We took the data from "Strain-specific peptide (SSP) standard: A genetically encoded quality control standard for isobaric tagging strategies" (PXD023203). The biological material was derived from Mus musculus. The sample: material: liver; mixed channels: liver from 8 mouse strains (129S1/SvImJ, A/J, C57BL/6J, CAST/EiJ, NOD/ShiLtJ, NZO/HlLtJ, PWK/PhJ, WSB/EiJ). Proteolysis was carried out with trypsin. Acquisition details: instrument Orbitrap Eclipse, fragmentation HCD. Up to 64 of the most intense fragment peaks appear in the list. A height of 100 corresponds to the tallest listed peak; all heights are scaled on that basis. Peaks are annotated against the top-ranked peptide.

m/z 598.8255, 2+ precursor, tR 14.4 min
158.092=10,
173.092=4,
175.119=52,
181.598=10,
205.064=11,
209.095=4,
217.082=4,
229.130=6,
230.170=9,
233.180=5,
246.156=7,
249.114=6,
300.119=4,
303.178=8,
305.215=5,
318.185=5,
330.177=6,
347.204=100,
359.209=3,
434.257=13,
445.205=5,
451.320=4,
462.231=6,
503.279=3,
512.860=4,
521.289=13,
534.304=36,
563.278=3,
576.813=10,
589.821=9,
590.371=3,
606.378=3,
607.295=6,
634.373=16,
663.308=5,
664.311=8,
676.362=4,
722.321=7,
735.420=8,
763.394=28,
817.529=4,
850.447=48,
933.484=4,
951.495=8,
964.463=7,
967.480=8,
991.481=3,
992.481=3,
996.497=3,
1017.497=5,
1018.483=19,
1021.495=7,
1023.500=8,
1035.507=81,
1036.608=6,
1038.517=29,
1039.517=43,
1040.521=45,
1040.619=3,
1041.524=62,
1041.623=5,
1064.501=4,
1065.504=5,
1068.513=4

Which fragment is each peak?
y(1)-NH3	158.09
internal TA	173.09
y(1)	175.12
internal TD	217.08
y(2)-NH3	229.13
y(2)	246.16
cleaved tag	305.22
y(3)-NH3	330.18
y(3)	347.20
b(1)	434.26
y(4)-NH3	445.21
y(4)	462.23
b(2)-H2O	503.28
b(2)	521.29
y(5)	563.28
precursor-H2O++	589.82
a(3)	606.38
b(3)	634.37
y(6)	676.36
b(4)	735.42
y(7)	763.39
b(5)	850.45
b(6)-H2O	933.48
b(6)	951.50

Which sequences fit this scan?
[TMTpro]-ESLTDTAR (confidence 0.99)